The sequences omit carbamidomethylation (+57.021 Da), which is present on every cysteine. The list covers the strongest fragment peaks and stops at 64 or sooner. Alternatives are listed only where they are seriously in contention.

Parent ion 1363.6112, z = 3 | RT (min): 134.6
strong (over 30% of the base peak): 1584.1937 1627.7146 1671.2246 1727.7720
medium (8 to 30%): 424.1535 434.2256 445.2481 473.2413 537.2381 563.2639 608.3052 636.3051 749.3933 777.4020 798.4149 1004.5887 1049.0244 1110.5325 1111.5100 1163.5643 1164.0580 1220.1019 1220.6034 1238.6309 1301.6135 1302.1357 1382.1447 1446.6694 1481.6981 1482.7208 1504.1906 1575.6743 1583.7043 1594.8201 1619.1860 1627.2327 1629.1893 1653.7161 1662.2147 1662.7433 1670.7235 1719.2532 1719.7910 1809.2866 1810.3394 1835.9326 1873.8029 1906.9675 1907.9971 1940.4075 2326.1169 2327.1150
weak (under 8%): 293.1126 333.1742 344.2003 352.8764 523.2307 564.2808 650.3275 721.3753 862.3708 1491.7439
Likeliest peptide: LVMEYLSSCDECYITEMEQLLNEKGEFTIETEGK
Posterior probability: 0.99
Other possibilities: none
Modified residues: only the fixed ones; Chemical formula: C175H274N40O64S4; Calculated mass: 4087.8298 Da; Error: -4.4 ppm; Explained intensity: 45%; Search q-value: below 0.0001; Observed mass: 4087.812 Da
Annotated peaks: y3 (333.17), b3 (344.20), internal MEY (424.15), y4 (434.23), a4 (445.25), b4 (473.24), internal MEYL (537.24), y5 (563.26), b5 (636.31), b6 (749.39), y7 (777.40), y10 (1110.53), y20 2+ (1163.56), y20 2+ 13C (1164.06), y21 2+ (1220.10), y11-H2O (1220.60), y11 (1238.63), y22 2+ (1301.61), y13 (1481.70), y26 2+ (1583.70), y26 2+ 13C (1584.19), y14 (1594.82), y27 2+ (1627.23), y28-NH3 2+ (1662.21), y28 2+ (1670.72), y16 (1835.93), y20 (2326.12), y20 13C (2327.12)

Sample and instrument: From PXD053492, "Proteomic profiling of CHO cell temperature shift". The sample material stems from Cricetulus griseus. Sample conditions: strain: CHO-K1 (monoclonal antibody producing); material: cells; medium: SFM-II; treatment: 37 °C (no shift). Enzyme: trypsin. MS/MS on Orbitrap Eclipse, fragmentation by HCD.